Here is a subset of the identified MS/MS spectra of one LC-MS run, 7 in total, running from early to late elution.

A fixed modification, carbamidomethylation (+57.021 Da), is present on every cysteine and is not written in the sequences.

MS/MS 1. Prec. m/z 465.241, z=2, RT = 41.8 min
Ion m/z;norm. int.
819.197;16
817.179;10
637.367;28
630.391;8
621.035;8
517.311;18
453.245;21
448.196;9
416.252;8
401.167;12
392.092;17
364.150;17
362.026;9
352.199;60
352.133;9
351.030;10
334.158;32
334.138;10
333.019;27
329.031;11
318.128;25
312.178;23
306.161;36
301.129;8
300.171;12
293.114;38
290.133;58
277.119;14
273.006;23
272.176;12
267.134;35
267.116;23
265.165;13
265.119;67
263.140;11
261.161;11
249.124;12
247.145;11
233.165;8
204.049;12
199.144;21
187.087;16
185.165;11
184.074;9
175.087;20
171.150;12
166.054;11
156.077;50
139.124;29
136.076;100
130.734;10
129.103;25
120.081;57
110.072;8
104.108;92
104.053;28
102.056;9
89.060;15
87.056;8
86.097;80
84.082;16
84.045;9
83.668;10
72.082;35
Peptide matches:
- YEALTPVH, 98%
Modifications: none
Backbone bonds with an ion: 5 of 7
Neutral mass: 928.467 Da
Assigned peaks: 156.077 -> y1 | 352.199 -> y3 | 453.245 -> y4 | 637.367 -> y6 | 293.114 -> b2 | 364.150 -> b3 | 265.119 -> a2 | 72.082 -> imm. V | 84.045 -> imm. E-H2O | 86.097 -> imm. L/I | 102.056 -> imm. E | 110.072 -> imm. H | 136.076 -> imm. Y

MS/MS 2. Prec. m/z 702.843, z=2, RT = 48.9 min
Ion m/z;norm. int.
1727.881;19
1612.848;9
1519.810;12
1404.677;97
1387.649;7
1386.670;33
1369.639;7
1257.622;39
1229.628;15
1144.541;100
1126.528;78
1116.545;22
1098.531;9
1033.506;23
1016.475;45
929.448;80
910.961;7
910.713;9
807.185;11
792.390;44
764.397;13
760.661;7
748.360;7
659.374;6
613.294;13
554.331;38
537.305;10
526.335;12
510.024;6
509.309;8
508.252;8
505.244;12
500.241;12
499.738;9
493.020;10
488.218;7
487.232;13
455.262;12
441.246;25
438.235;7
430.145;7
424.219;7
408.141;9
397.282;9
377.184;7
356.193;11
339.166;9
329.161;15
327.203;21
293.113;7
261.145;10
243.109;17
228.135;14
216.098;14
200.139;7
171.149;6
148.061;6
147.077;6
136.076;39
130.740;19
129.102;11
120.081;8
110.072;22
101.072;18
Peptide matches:
- [Acetyl]-TDRYTIHSQLE, 99%
Modifications: acetylation on the N-terminus
Backbone bonds with an ion: 5 of 10
Neutral mass: 1403.671 Da
Assigned peaks: 148.061 -> y1 | 261.145 -> y2 | 613.294 -> y5 | 792.390 -> b6 | 929.448 -> b7 | 1016.475 -> b8 | 1144.541 -> b9 | 1257.622 -> b10 | 487.232 -> y8-NH3^2 | 499.738 -> b8-H2O^2 | 1126.528 -> b9-H2O | 764.397 -> a6 | 1116.545 -> a9 | 1229.628 -> a10 | 1404.677 -> prec | 216.098 -> internal-SQ | 101.072 -> imm. Q | 110.072 -> imm. H | 136.076 -> imm. Y

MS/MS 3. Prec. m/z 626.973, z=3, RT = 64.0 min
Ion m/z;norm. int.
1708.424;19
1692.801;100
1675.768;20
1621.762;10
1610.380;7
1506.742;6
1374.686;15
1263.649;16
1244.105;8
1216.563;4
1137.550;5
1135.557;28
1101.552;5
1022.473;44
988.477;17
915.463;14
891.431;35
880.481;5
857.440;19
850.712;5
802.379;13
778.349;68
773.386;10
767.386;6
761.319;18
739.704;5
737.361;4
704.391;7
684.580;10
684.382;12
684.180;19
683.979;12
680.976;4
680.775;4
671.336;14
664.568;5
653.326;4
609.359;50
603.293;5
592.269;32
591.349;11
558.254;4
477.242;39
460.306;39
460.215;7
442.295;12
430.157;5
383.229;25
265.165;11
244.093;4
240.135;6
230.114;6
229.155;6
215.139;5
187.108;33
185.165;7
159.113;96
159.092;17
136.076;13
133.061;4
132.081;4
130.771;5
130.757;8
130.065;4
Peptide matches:
- SVADDQKLMIWDTRSN, 99%
Modifications: none
Backbone bonds with an ion: 11 of 15
Neutral mass: 1877.897 Da
Assigned peaks: 133.061 -> y1 | 477.242 -> y4 | 592.269 -> y5 | 778.349 -> y6 | 891.431 -> y7 | 1022.473 -> y8 | 1135.557 -> y9 | 1263.649 -> y10 | 1506.742 -> y12 | 1621.762 -> y13 | 1692.801 -> y14 | 187.108 -> b2 | 857.440 -> b8 | 988.477 -> b9 | 1101.552 -> b10 | 460.215 -> y4-NH3 | 761.319 -> y6-NH3 | 1374.686 -> y11-NH3 | 802.379 -> y13-H2O^2 | 1675.768 -> y14-NH3 | 240.135 -> b3-H2O | 159.113 -> a2 | 244.093 -> internal-DQ | 430.157 -> internal-ADDQ | 159.092 -> imm. W

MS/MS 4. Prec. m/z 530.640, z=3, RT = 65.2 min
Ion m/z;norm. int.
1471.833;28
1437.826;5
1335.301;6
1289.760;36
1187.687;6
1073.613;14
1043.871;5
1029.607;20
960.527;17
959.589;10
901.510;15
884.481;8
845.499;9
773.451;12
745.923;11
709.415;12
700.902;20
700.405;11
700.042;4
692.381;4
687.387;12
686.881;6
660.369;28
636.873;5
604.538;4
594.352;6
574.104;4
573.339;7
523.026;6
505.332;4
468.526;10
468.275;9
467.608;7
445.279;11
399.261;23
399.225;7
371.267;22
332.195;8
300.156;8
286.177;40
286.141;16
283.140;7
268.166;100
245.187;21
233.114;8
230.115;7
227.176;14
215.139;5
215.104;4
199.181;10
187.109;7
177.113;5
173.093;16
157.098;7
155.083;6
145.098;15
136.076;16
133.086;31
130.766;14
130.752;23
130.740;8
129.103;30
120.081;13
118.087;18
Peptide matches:
- ATQFIKQLSQLGQK, 99%
Modifications: none
Backbone bonds with an ion: 9 of 13
Neutral mass: 1588.898 Da
Assigned peaks: 332.195 -> y3 | 445.279 -> y4 | 573.339 -> y5 | 660.369 -> y6 | 773.451 -> y7 | 901.510 -> y8 | 1029.607 -> y9 | 1289.760 -> y11 | 709.415 -> y12^2 | 173.093 -> b2 | 129.103 -> y1-H2O | 884.481 -> y8-NH3 | 636.873 -> y11-NH3^2 | 700.405 -> y12-H2O^2 | 700.902 -> y12-NH3^2 | 155.083 -> b2-H2O | 283.140 -> b3-H2O | 145.098 -> a2 | 120.081 -> imm. F

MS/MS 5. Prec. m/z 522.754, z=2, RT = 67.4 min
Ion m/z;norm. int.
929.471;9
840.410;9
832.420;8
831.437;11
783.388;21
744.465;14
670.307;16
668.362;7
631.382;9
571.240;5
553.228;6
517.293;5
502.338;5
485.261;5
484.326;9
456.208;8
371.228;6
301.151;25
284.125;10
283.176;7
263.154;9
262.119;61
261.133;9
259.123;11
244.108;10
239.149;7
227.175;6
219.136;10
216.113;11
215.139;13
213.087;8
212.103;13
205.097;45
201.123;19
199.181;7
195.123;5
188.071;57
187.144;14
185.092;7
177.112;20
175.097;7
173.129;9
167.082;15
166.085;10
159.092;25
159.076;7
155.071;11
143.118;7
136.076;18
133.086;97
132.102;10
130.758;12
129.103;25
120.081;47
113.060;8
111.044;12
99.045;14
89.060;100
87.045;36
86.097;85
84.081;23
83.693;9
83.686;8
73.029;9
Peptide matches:
- DPDKDVLGW, 99%
Modifications: none
Backbone bonds with an ion: 7 of 8
Neutral mass: 1043.493 Da
Assigned peaks: 205.097 -> y1 | 262.119 -> y2 | 832.420 -> y7 | 929.471 -> y8 | 213.087 -> b2 | 456.208 -> b4 | 571.240 -> b5 | 670.307 -> b6 | 783.388 -> b7 | 840.410 -> b8 | 244.108 -> y2-H2O | 553.228 -> b5-H2O | 185.092 -> a2 | 668.362 -> internal-PDKDVL | 84.081 -> imm. K-NH3 | 86.097 -> imm. L/I | 159.092 -> imm. W

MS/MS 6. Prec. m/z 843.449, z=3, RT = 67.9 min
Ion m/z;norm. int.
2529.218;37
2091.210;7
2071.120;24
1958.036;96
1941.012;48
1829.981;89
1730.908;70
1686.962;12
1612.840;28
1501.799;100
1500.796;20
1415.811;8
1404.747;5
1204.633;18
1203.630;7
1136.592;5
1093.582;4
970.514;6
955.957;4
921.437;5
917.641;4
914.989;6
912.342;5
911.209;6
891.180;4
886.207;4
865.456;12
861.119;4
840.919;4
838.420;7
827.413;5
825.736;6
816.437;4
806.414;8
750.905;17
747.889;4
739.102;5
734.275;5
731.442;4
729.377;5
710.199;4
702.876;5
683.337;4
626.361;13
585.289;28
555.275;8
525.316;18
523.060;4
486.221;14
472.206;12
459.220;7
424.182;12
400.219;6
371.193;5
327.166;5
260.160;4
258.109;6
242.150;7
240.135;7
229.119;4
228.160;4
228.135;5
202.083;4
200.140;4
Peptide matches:
- GSLSNLQVTQPTVGMNFKTPRGPV, 90%
Modifications: none
Backbone bonds with an ion: 7 of 23
Neutral mass: 2527.325 Da
Assigned peaks: 525.316 -> y5 | 626.361 -> y6 | 1203.630 -> y11 | 1500.796 -> y14 | 750.905 -> y14^2 | 865.456 -> y16^2 | 914.989 -> y17^2 | 459.220 -> b5 | 806.414 -> y15-NH3^2 | 970.514 -> y18-NH3^2 | 240.135 -> b3-H2O | 327.166 -> b4-H2O | 555.275 -> b6-NH3 | 683.337 -> b7-NH3

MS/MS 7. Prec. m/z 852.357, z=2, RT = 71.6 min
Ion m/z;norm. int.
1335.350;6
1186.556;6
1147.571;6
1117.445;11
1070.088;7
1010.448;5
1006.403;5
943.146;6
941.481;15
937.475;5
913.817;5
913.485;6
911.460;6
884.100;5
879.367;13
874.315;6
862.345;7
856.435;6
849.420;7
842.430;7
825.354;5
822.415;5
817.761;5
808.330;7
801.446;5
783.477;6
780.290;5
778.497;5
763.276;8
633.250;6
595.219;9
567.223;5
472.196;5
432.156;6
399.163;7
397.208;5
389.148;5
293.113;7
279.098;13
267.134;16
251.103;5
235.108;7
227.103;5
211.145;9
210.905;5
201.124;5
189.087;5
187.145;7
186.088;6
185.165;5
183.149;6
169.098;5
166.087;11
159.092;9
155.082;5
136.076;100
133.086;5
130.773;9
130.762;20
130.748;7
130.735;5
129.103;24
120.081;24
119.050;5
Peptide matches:
- YDMNAANVGWNNSTF, 90%
Modifications: none
Backbone bonds with an ion: 5 of 14
Neutral mass: 1702.699 Da
Assigned peaks: 166.087 -> y1 | 267.134 -> y2 | 825.354 -> y7 | 279.098 -> b2 | 595.219 -> b5 | 879.367 -> b8 | 808.330 -> y7-NH3 | 763.276 -> b7-NH3 | 862.345 -> b8-NH3 | 251.103 -> a2 | 567.223 -> a5 | 186.088 -> internal-NA | 189.087 -> internal-ST | 432.156 -> internal-DMNA | 472.196 -> internal-GWNN | 120.081 -> imm. F | 136.076 -> imm. Y | 159.092 -> imm. W

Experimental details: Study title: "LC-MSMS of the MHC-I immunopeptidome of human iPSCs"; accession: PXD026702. Sample from Homo sapiens. The study profiles MHC class I-presented peptides of human induced pluripotent stem cells to find pluripotency-associated peptides that could serve as shared tumor-specific antigens. Three iPSC lines were analysed either untreated or after interferon gamma treatment to raise MHC-I levels, each in two technical injections. Cell pellets lysed in detergent buffer, MHC-I complexes immunoprecipitated with W6/32 beads, acid-eluted, peptides desalted on C18 stage tips; nanoLC C18 (56 or 106 min gradient) on Q Exactive HF, positive mode, top-20 DDA. Conditions of this sample: strain: Fibro-iPSC; material: cells; treatment: untreated; extract: MHC class I immunoprecipitation (W6/32). No protease step here; the peptides were measured undigested. Measurements were performed with Q Exactive HF as the instrument.